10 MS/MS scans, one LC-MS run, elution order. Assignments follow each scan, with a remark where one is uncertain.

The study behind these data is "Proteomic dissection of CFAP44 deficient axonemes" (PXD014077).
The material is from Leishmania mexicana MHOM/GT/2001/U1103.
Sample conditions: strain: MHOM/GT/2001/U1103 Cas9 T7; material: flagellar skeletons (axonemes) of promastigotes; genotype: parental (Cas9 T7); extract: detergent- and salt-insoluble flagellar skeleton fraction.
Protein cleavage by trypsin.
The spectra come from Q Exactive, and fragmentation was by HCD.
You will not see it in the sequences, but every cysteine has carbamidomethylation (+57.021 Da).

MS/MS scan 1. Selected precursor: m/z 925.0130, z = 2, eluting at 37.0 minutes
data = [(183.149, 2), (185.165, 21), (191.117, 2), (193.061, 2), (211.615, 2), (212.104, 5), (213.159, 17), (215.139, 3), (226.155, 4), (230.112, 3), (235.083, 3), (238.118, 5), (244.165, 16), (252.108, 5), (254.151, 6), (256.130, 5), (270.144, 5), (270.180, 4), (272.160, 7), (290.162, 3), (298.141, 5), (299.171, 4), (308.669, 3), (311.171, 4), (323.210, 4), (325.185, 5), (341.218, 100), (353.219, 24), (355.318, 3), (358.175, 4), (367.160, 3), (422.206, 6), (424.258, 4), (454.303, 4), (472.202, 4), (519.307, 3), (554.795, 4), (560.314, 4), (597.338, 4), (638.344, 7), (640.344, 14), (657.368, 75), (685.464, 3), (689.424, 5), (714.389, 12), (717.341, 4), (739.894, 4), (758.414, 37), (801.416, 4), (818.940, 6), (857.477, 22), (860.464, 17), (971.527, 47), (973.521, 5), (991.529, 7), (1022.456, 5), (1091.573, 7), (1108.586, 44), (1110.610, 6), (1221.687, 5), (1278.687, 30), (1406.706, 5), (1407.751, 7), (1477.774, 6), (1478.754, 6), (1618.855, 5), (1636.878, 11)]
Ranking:
- VIGTAQGLHNVTPGTLNR with an M+1 precursor 0.98
What each peak is: 185.165 is a2+; 212.104 is internal-GTA-H2O; 213.159 is b2+; 215.139 is internal-TL; 230.112 is internal-GTA; 238.118 is internal-TPG-H2O; 252.108 is internal-HN; 254.151 is internal-IGT-H2O; 256.130 is internal-TPG; 270.180 is b3+; 272.160 is internal-IGT; 299.171 is internal-QGL; 353.219 is b4-H2O+; 424.258 is b5-H2O+; 554.795 is y10++; 560.314 is y5+; 640.344 is y6-NH3+; 657.368 is y6+; 758.414 is y7+; 857.477 is y8+; 860.464 is b9-NH3+; 971.527 is y9+; 973.521 is b10-H2O+; 991.529 is b10+; 1091.573 is y10-NH3+; 1108.586 is y10+; 1278.687 is y12+; 1477.774 is y14+

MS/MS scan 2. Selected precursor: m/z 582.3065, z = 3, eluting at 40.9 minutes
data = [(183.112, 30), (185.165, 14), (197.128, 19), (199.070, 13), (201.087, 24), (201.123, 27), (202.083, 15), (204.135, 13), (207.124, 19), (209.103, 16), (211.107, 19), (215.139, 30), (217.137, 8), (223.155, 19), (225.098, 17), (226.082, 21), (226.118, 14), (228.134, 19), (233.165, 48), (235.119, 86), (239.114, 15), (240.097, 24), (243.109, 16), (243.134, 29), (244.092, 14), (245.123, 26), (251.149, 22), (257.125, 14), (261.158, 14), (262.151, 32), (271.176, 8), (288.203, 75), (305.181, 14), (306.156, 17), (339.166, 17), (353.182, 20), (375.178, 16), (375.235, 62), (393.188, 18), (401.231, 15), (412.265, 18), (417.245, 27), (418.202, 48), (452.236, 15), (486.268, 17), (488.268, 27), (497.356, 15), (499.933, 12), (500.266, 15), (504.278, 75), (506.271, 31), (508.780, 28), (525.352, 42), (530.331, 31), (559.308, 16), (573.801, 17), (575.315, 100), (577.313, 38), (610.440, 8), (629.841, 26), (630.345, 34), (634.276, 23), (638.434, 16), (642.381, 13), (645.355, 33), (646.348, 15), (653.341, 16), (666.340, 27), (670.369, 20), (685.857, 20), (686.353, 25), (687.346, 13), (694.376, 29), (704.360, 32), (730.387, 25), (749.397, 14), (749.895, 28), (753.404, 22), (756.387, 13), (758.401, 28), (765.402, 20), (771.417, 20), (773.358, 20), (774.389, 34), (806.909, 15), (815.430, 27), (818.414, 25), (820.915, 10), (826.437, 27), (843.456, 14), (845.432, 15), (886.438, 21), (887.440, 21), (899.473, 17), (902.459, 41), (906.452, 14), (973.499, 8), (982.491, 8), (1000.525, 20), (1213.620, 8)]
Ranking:
- FLPHASLASNEAELSR with an M+3 precursor 0.99
What each peak is: 233.165 is a2+; 245.123 is y2-NH3+; 261.158 is b2+; 262.151 is y2+; 375.235 is y3+; 486.268 is y4-H2O+; 504.278 is y4+; 575.315 is y5+; 653.341 is b6+; 686.353 is y6-H2O+; 704.360 is y6+

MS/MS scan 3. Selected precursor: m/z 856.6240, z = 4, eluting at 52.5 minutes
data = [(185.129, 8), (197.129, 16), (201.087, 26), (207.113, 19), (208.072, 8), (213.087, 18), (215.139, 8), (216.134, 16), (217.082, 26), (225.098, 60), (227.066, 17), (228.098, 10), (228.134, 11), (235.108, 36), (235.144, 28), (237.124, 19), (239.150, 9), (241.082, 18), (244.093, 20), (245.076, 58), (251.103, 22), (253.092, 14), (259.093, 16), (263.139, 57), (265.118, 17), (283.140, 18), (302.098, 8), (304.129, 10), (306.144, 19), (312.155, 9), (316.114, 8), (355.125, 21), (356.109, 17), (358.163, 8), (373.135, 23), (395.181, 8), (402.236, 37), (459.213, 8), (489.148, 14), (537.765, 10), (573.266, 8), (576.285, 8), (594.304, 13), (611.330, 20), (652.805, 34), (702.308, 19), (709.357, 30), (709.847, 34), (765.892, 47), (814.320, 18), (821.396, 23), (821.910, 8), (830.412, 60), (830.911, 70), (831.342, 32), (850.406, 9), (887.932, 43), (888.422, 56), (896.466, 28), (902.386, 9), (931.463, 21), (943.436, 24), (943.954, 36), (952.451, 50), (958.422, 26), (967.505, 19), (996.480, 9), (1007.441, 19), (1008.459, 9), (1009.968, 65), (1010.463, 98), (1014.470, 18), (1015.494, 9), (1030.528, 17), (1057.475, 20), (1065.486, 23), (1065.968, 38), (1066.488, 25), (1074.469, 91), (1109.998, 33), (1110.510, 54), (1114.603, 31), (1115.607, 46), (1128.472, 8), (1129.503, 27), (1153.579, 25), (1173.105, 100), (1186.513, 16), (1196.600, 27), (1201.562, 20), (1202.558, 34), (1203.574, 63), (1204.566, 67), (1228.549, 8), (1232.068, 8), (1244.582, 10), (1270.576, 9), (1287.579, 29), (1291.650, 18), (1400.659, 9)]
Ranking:
- SKENNEEAGDEAEDEDELLTEVEQEERER with an M+2 precursor 0.99
What each peak is: 216.134 is b2+; 244.093 is internal-AGD; 302.098 is internal-GDE; 316.114 is internal-DEA; 355.125 is internal-NEE-H2O; 358.163 is internal-DEL; 373.135 is internal-NEE; 459.213 is b4+; 489.148 is internal-EDED; 537.765 is y8++; 573.266 is b5+; 652.805 is y10++; 702.308 is b6+; 709.357 is y11++; 765.892 is y12++; 814.320 is b7-NH3+; 821.396 is y13-H2O++; 821.910 is y13-NH3++; 830.412 is y13++; 830.911 is y13++ 13C; 831.342 is b7+; 887.932 is y14++; 902.386 is b8+; 943.436 is y15-H2O++; 952.451 is y15++; 958.422 is y7-NH3+; 1009.968 is y16++; 1010.463 is y16++ 13C; 1057.475 is y8-NH3+; 1065.486 is y17-H2O++; 1065.968 is y17-NH3++; 1074.469 is y17++; 1109.998 is y18++; 1186.513 is y9-NH3+; 1203.574 is y9+; 1287.579 is y10-NH3+; 1400.659 is y11-NH3+

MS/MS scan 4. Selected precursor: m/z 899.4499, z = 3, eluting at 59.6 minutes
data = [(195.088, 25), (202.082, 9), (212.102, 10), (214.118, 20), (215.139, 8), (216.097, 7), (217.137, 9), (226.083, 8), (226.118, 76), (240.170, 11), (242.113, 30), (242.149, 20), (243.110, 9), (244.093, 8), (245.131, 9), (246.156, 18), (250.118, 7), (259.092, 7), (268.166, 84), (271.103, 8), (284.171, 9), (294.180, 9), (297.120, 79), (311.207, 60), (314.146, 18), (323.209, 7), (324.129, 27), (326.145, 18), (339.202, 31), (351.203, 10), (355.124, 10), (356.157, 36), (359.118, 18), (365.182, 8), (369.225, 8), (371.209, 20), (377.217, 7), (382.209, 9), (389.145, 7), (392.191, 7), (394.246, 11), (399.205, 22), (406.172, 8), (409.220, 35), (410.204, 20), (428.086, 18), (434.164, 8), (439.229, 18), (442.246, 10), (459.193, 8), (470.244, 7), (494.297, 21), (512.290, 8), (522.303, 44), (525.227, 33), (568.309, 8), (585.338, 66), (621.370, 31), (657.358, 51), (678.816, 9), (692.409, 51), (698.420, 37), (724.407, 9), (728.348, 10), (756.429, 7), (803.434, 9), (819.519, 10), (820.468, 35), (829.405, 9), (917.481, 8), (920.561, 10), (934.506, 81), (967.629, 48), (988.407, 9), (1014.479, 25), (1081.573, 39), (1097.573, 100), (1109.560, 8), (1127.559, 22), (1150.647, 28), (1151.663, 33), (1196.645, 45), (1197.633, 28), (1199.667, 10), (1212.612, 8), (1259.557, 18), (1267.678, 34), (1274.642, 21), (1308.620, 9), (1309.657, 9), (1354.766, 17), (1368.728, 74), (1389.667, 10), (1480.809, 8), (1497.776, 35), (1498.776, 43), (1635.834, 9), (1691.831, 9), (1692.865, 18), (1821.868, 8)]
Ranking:
- APGLMLQYEGHETAVYNQAVLYAR with an M+2 precursor 0.95
- APGLMLQ[+0.9840]YEGHETAVYNQAVLYAR with an M+1 precursor 0.05
What each peak is (first sequence): 226.118 is b3+; 246.156 is y2+; 268.166 is internal-PGL; 311.207 is a4+; 314.146 is internal-NQA; 324.129 is internal-EGH; 339.202 is b4+; 392.191 is y3-NH3+; 399.205 is internal-PGLM; 406.172 is internal-YNQ; 409.220 is y3+; 442.246 is a5+; 470.244 is b5+; 512.290 is internal-PGLML; 522.303 is y4+; 621.370 is y5+; 692.409 is y6+; 803.434 is y7-NH3+; 820.468 is y7+; 917.481 is y8-NH3+; 934.506 is y8+; 1097.573 is y9+; 1196.645 is y10+; 1267.678 is y11+; 1368.728 is y12+; 1497.776 is y13+; 1498.776 is y13+ 13C

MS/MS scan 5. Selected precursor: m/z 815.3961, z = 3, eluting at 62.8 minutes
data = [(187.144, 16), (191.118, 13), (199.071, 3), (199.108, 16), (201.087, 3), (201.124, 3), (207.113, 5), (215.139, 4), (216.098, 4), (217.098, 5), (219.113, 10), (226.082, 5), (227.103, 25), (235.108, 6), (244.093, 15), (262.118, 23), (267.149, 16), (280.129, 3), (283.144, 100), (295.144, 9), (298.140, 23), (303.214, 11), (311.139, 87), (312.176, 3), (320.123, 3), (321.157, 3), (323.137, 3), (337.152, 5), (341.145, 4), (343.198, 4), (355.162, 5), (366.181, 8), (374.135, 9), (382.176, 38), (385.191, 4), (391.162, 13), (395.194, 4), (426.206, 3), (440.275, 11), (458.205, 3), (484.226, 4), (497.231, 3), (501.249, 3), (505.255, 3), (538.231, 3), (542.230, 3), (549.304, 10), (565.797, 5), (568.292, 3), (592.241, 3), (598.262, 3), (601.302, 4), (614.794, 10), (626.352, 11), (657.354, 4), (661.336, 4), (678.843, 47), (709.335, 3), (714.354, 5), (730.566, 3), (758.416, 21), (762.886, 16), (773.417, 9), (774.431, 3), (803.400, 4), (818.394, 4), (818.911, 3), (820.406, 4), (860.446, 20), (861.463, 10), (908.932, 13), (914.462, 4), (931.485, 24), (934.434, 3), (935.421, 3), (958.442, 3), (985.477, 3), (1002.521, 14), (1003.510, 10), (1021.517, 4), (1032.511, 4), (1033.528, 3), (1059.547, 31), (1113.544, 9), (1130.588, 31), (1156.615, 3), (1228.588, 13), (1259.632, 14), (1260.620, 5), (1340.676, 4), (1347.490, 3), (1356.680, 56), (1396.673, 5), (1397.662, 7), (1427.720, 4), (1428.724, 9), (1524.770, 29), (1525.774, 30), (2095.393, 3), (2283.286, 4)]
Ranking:
- FYAFFNEPAPEAGAASFWHRK with an M+1 precursor 0.95
What each peak is: 191.118 is internal-AF-CO; 199.108 is internal-EP-CO; 201.087 is internal-EA; 207.113 is internal-YA-CO; 216.098 is internal-NE-CO; 219.113 is internal-AF; 226.082 is internal-NE-H2O; 227.103 is internal-EP; 235.108 is internal-YA; 244.093 is internal-NE; 262.118 is internal-FN; 267.149 is internal-FF-CO; 280.129 is internal-EPA-H2O; 283.144 is a2+; 295.144 is internal-FF; 298.140 is internal-EPA; 303.214 is y2+; 311.139 is b2+; 323.137 is internal-NEP-H2O; 341.145 is internal-NEP; 355.162 is internal-PEAG; 366.181 is internal-AFF; 382.176 is b3+; 391.162 is internal-FNE; 395.194 is internal-EPAP; 440.275 is y3+; 497.231 is internal-PEAGAA; 538.231 is internal-FFNE; 565.797 is y10++; 626.352 is y4+; 678.843 is y12++; 714.354 is y13++; 762.886 is y14++; 773.417 is y5+; 818.394 is y15-H2O++; 860.446 is y6+; 914.462 is y7-NH3+; 931.485 is y7+; 1002.521 is y8+; 1059.547 is y9+; 1113.544 is y10-NH3+; 1130.588 is y10+; 1259.632 is y11+; 1356.680 is y12+; 1427.720 is y13+; 1428.724 is y13+ 13C; 1524.770 is y14+; 1525.774 is y14+ 13C

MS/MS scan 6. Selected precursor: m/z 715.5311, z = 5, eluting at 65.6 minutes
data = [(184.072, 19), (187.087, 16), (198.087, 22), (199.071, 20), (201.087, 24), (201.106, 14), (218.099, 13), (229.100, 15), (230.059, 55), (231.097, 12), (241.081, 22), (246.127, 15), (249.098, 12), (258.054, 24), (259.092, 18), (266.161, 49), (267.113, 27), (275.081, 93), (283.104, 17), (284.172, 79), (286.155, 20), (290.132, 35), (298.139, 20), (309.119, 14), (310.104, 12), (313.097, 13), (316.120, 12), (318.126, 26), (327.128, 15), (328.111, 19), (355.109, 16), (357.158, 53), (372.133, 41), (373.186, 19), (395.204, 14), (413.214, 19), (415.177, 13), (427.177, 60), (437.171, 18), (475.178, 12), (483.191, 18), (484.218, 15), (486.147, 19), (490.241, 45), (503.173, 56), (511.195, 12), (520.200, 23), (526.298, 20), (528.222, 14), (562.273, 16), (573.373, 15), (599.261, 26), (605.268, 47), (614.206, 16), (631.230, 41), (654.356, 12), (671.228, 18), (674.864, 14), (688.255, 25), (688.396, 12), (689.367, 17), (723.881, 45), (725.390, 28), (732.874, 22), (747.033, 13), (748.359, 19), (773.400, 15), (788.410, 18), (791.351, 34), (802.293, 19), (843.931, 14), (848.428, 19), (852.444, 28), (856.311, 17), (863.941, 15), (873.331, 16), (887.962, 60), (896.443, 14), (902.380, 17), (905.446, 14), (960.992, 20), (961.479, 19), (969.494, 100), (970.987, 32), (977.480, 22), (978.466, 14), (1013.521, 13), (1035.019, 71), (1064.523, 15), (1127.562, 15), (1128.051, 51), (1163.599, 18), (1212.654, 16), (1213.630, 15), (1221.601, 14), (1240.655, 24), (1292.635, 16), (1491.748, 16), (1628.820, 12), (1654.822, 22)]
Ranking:
- CNPMQGNAEESVWMYAQEVHRETVAQLEHK with an M+2 precursor 0.99
What each peak is: 201.087 is internal-AE; 201.106 is internal-PM-CO; 229.100 is internal-PM; 231.097 is internal-ET; 241.081 is internal-EE-H2O; 258.054 is b2-NH3+; 259.092 is internal-EE; 266.161 is y2-H2O+; 275.081 is b2+; 284.172 is y2+; 286.155 is internal-VW; 290.132 is internal-WM-CO; 318.126 is internal-WM; 355.109 is b3-NH3+; 357.158 is internal-PMQ; 372.133 is b3+; 373.186 is internal-SVW; 395.204 is y3-H2O+; 413.214 is y3+; 475.178 is a4+; 486.147 is b4-NH3+; 503.173 is b4+; 526.298 is y4+; 528.222 is internal-PMQGN; 599.261 is internal-PMQGNA; 614.206 is b5-NH3+; 631.230 is b5+; 654.356 is y5+; 671.228 is b6-NH3+; 688.255 is b6+; 725.390 is y6+; 788.410 is y13++; 802.293 is b7+; 843.931 is y14-NH3++; 852.444 is y14++; 856.311 is b8-NH3+; 873.331 is b8+; 887.962 is y15++; 969.494 is y16++; 1035.019 is y17++; 1128.051 is y18++

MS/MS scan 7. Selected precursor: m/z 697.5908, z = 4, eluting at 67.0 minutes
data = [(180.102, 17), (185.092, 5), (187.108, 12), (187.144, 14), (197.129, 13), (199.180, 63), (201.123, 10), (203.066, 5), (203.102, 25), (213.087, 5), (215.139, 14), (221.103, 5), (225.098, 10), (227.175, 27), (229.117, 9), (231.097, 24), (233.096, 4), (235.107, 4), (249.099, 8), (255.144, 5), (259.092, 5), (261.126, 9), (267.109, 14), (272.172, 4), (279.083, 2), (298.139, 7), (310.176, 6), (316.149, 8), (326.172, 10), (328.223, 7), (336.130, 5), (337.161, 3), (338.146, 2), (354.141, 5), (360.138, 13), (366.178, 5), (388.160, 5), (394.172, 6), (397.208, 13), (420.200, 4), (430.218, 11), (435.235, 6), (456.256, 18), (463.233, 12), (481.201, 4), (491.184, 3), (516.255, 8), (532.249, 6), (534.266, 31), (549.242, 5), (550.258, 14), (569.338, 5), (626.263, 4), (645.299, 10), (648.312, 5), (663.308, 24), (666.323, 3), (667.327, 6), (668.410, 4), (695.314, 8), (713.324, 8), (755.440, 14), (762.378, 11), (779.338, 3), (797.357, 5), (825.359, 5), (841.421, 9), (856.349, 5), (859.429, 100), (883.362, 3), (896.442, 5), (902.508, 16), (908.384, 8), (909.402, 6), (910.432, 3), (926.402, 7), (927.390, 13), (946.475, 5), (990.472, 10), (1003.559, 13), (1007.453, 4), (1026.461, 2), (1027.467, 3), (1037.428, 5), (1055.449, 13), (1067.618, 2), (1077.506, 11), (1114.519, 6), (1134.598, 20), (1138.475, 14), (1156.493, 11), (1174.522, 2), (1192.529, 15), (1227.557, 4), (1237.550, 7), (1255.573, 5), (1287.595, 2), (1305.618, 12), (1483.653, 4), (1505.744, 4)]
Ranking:
- ILTEEMVEHAQTVLDSMPVEHSYK with an M+1 precursor 0.98
What each peak is: 199.180 is a2+; 227.175 is b2+; 298.139 is internal-LDS-H2O; 310.176 is y2+; 316.149 is internal-LDS; 326.172 is internal-PVE; 328.223 is b3+; 336.130 is internal-EHS-H2O; 337.161 is internal-HAQ; 338.146 is internal-EHA; 354.141 is internal-EHS; 360.138 is internal-TEE; 366.178 is internal-VEH; 388.160 is internal-HSY; 397.208 is y3+; 430.218 is y7++; 463.233 is internal-PVEH; 491.184 is internal-TEEM; 516.255 is y4-H2O+; 534.266 is y4+; 550.258 is internal-PVEHS; 645.299 is y5-H2O+; 663.308 is y5+; 713.324 is internal-PVEHSY; 762.378 is y6+; 841.421 is y7-H2O+; 859.429 is y7+; 990.472 is y8+; 1077.506 is y9+; 1174.522 is y10-H2O+; 1192.529 is y10+; 1287.595 is y11-H2O+; 1305.618 is y11+

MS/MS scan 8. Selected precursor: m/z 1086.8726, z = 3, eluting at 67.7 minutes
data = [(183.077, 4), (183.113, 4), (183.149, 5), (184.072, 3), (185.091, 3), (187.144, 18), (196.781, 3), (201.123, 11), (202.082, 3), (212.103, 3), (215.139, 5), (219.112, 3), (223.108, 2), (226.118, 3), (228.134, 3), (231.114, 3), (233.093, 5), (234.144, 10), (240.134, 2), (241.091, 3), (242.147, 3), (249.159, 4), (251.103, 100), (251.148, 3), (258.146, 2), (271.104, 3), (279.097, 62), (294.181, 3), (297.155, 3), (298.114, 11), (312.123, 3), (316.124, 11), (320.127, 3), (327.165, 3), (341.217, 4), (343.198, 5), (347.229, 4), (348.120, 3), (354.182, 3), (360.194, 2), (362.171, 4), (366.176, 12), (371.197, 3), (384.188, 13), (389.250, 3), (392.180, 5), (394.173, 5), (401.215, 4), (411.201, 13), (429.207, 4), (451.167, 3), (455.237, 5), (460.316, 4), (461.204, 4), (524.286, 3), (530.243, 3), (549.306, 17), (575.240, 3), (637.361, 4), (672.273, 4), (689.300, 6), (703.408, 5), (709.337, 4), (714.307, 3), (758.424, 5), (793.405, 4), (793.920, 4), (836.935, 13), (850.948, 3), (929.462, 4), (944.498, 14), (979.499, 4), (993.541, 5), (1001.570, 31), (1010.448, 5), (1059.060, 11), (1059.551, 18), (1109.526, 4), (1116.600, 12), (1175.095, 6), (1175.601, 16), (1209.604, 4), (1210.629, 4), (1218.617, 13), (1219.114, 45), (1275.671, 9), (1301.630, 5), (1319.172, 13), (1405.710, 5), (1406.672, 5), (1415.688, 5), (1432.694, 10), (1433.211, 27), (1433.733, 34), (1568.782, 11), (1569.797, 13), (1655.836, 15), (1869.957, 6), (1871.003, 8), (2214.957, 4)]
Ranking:
- DYIGGN[+0.9840]SISTMMVTISPSERDANLSVQTLR with an M+2 precursor 0.50
- DYIGGNSISTMMVTISPSERDANLSVQTLR with an M+3 precursor 0.40
What each peak is (first sequence): 228.134 is internal-IGG; 251.103 is a2+; 279.097 is b2+; 320.127 is internal-STM; 343.198 is y6-H2O++; 389.250 is y3+; 392.180 is b3+; 451.167 is internal-STMM; 703.408 is y6+; 836.935 is y15++; 993.541 is y18++; 1001.570 is y9+; 1059.060 is y19++; 1116.600 is y10+; 1175.095 is y21++; 1175.601 is y21++ 13C; 1209.604 is y22-H2O++; 1218.617 is y22++; 1219.114 is y22++ 13C; 1433.211 is y27++; 1568.782 is y14-NH3+; 1569.797 is y14-NH3+ 13C; 1655.836 is y15-NH3+; 1869.957 is y17-NH3+

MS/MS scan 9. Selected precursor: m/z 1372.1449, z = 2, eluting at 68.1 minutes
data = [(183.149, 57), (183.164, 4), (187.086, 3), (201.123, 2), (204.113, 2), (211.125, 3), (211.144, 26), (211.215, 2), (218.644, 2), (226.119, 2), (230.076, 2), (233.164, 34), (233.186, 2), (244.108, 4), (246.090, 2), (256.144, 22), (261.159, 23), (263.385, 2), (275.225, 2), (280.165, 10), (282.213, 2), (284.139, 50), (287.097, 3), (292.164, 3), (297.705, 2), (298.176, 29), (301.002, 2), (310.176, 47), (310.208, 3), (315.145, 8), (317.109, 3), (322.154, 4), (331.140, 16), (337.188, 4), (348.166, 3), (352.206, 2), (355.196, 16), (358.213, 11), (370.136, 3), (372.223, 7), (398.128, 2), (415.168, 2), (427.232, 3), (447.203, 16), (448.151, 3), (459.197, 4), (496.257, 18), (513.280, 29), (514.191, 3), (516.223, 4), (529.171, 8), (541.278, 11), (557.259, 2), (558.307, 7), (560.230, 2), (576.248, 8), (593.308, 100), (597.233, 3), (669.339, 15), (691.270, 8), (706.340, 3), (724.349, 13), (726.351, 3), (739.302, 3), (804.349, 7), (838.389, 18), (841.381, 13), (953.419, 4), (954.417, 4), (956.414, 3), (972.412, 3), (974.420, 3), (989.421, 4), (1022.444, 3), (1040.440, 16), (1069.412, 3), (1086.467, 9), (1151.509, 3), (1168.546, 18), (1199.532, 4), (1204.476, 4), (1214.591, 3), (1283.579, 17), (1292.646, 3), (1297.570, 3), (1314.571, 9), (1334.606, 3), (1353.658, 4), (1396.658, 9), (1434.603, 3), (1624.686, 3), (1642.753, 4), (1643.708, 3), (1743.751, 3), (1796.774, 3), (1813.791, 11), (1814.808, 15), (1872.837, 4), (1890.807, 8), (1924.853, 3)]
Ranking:
- FIPISGWQGDNMIDKSDNMPWYK with an M+1 precursor 0.95
What each peak is: 233.164 is a2+; 261.159 is b2+; 280.165 is internal-PIS-H2O; 287.097 is internal-GDN; 292.164 is y2-H2O+; 298.176 is internal-PIS; 310.176 is y2+; 317.109 is internal-SDN; 331.140 is internal-SGW; 355.196 is internal-PISG; 358.213 is b3+; 447.203 is internal-PWY; 448.151 is internal-SDNM; 459.197 is internal-SGWQ; 496.257 is y3+; 541.278 is internal-PISGW; 593.308 is y4+; 669.339 is internal-PISGWQ; 724.349 is y5+; 838.389 is y6+; 953.419 is y7+; 954.417 is y7+ 13C; 1022.444 is y8-H2O+; 1151.509 is y9-NH3+; 1168.546 is y9+; 1283.579 is y10+; 1396.658 is y11+; 1796.774 is y15-NH3+; 1813.791 is y15+; 1814.808 is y15+ 13C

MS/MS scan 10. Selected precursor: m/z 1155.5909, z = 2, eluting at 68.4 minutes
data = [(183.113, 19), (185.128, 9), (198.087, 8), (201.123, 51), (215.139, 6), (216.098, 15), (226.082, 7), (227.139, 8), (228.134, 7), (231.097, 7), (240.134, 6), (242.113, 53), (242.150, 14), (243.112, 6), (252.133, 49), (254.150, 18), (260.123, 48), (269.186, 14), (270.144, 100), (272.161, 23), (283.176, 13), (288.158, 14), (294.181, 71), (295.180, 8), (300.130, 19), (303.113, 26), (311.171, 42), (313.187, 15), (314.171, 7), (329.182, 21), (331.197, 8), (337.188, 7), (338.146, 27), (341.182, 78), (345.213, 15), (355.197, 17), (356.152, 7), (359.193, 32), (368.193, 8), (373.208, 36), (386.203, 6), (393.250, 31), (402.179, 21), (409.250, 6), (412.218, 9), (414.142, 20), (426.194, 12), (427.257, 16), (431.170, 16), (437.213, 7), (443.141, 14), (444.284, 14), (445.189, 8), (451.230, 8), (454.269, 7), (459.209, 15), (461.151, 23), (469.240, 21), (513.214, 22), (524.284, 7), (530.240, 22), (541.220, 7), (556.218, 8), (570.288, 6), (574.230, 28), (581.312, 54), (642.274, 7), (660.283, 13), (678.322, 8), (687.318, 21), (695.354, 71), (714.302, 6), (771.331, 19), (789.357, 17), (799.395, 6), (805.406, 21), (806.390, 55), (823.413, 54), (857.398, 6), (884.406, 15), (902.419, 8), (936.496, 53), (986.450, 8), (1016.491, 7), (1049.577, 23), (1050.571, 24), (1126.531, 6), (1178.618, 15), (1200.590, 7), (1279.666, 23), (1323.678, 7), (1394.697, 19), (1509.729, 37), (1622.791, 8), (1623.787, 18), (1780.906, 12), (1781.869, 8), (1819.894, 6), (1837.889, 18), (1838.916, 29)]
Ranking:
- VTSALGGTIDDTELIQNGMVFK with an M+1 precursor 0.99
What each peak is: 183.113 is b2-H2O+; 185.128 is internal-AL; 198.087 is internal-GGT-H2O; 201.123 is b2+; 215.139 is internal-TI; 216.098 is internal-GGT; 228.134 is internal-LGG; 231.097 is internal-TE; 242.113 is internal-TSA-H2O; 242.150 is internal-IQ; 254.150 is internal-SAL-H2O; 260.123 is internal-TSA; 270.144 is b3-H2O+; 272.161 is internal-SAL; 288.158 is b3+; 294.181 is y2+; 300.130 is internal-QNG; 303.113 is internal-NGM; 329.182 is internal-SALG; 331.197 is a4+; 341.182 is b4-H2O+; 359.193 is b4+; 373.208 is internal-TSAL; 393.250 is y3+; 402.179 is internal-NGMV; 431.170 is internal-QNGM; 445.189 is internal-TIDD; 454.269 is b5-H2O+; 459.209 is internal-DTEL; 461.151 is internal-DDTE; 524.284 is y4+; 581.312 is y5+; 678.322 is y6-NH3+; 695.354 is y6+; 806.390 is y7-NH3+; 823.413 is y7+; 936.496 is y8+; 1049.577 is y9+; 1050.571 is y9+ 13C; 1178.618 is y10+; 1279.666 is y11+; 1394.697 is y12+; 1509.729 is y13+; 1622.791 is y14+; 1623.787 is y14+ 13C; 1819.894 is y17-H2O+; 1837.889 is y17+